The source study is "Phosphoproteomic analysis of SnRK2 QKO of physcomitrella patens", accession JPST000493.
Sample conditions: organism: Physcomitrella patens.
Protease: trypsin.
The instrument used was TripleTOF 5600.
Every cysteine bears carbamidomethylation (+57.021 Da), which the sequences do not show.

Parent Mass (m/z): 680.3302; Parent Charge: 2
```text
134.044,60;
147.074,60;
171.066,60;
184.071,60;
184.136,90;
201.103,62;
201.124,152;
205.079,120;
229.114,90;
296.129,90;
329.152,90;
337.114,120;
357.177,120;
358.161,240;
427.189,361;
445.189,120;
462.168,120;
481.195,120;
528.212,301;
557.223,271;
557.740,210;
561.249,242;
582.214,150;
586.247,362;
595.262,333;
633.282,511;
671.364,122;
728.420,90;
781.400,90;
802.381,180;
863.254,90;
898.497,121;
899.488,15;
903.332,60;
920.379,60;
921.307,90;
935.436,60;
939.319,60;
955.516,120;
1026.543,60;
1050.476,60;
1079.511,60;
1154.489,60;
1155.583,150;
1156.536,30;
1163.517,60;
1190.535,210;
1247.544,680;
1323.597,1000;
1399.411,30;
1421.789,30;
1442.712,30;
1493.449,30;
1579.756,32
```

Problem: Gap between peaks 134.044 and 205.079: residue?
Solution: Taking the difference yields 71.035, in agreement with alanine (A), residue mass 71.037.

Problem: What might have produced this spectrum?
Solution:
1. DIESILGAVGAEAD (0.90)

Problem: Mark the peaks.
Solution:
ion	m/z
y1	134.044
a2	201.124
y2	205.079
b2	229.114
VGAE internal	357.177
b3	358.161
b4-H2O	427.189
b4	445.189
y6	561.249
b6	671.364
b8-H2O	781.400
y9	802.381
b9	898.497
b10	955.516
b11	1026.543
b12	1155.583